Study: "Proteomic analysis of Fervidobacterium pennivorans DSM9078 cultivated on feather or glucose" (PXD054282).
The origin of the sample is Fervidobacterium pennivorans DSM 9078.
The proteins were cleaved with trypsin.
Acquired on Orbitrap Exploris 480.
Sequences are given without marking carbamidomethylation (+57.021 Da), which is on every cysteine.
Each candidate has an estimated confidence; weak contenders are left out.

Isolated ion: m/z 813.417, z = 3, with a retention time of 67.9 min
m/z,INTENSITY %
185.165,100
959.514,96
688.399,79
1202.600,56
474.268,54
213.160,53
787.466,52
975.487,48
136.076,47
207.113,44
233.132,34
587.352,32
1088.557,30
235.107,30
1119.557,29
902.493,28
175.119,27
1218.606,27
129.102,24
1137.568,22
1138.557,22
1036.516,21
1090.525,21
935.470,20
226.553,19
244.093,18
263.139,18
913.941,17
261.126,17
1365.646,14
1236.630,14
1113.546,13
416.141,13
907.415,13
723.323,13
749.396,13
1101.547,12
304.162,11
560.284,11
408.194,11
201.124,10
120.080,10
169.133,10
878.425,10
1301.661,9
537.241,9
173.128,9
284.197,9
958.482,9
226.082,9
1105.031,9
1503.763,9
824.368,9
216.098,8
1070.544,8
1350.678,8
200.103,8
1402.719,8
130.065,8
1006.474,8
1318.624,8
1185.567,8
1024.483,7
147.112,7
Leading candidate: VIAQAEHWTTVNEGDVTIGIER
Probability: 0.99
Intensity explained: 63%
Bond coverage: 16 of 21
From protein: DNA mismatch repair protein MutL (Ferpe_1971, H9UES6)
Residues: 28-49
Precursor neutral mass: 2437.229 Da
Order not shown by the fragments: V1-I2, Q4-H7, G19-I20
Fragment matches:
| m/z | ion |
|---|---|
| 175.119 | y1 |
| 304.162 | y2 |
| 474.268 | y4 |
| 587.352 | y5 |
| 688.399 | y6 |
| 787.466 | y7 |
| 902.493 | y8 |
| 959.514 | y9 |
| 1088.557 | y10 |
| 1202.600 | y11 |
| 1301.661 | y12 |
| 1402.719 | y13 |
| 1503.763 | y14 |
| 1113.546 | y20 2+ |
| 213.160 | b2 |
| 284.197 | b3 |
| 749.396 | b7 |
| 935.470 | b8 |
| 1036.516 | b9 |
| 1137.568 | b10 |
| 1236.630 | b11 |
| 1350.678 | b12 |
| 1070.544 | y10-H2O |
| 1185.567 | y11-NH3 |
| 1105.031 | y20-NH3 2+ |
| 1119.557 | b10-H2O |
| 560.284 | b10-H2O 2+ |
| 185.165 | a2 |
| 173.128 | internal TV-CO |
| 200.103 | internal AQ |
| 201.124 | internal TV |
| 216.098 | internal NE-CO |
| 226.082 | internal NE-H2O |
| 244.093 | internal NE |
| 416.141 | internal NEGD |